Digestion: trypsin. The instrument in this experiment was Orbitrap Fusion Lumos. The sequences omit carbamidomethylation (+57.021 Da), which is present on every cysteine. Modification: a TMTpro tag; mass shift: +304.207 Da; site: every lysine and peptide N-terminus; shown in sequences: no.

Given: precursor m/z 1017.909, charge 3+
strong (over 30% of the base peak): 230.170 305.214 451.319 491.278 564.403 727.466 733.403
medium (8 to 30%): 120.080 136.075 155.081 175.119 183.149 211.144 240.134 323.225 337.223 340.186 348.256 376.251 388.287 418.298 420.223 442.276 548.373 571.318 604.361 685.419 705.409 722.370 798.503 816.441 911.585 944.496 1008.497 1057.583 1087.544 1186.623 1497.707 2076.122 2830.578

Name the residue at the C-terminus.
It is lysine (K).

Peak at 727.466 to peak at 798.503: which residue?
Observed difference: 71.037. Matching residue: alanine (A). Residue mass: 71.037.

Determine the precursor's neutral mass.
Multiplying (m/z − 1.00728) by 3 gives a neutral mass of 3050.705 Da.

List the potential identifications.
ADLEM(ox)QIESLKEELAYLK
Reliability: 99%
Runners-up: none

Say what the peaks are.
Imm-Y = 136.075; whole tag = 305.214; a1 = 348.256; b1 = 376.251; y1 = 451.319; b2 = 491.278; y2 = 564.403; b3 = 604.361; a4 = 705.409; y3 = 727.466; b4 = 733.403; y4 = 798.503; b5-CH4SO = 816.441; y5 = 911.585; b6-CH4SO = 944.496; b6 = 1008.497; b7-CH4SO = 1057.583; b8-CH4SO = 1186.623